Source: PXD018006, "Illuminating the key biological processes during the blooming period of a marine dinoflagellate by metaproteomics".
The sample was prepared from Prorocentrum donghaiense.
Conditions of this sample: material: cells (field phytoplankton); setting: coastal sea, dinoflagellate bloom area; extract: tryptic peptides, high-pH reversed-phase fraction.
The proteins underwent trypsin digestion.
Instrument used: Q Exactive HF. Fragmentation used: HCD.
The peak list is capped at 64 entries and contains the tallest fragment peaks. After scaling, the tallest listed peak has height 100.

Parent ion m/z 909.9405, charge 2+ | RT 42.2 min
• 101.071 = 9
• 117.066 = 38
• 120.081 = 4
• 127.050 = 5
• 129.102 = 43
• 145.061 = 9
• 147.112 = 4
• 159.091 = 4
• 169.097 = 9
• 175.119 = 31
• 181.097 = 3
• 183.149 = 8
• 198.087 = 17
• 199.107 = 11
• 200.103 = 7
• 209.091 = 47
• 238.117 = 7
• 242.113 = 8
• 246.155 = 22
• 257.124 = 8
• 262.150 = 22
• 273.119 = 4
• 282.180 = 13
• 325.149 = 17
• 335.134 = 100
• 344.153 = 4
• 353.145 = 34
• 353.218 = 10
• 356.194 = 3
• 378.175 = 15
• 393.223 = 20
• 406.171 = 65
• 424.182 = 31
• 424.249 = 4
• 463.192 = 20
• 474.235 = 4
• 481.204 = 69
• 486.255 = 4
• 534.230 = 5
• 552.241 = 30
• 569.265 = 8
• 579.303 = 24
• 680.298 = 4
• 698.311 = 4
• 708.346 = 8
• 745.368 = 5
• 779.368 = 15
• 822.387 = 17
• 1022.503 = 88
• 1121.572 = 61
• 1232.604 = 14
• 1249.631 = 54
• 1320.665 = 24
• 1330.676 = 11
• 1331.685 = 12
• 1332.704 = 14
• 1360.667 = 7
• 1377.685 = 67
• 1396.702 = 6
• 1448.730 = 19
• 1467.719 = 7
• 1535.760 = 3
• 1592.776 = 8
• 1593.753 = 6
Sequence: none found
Neutral mass: 1817.866 Da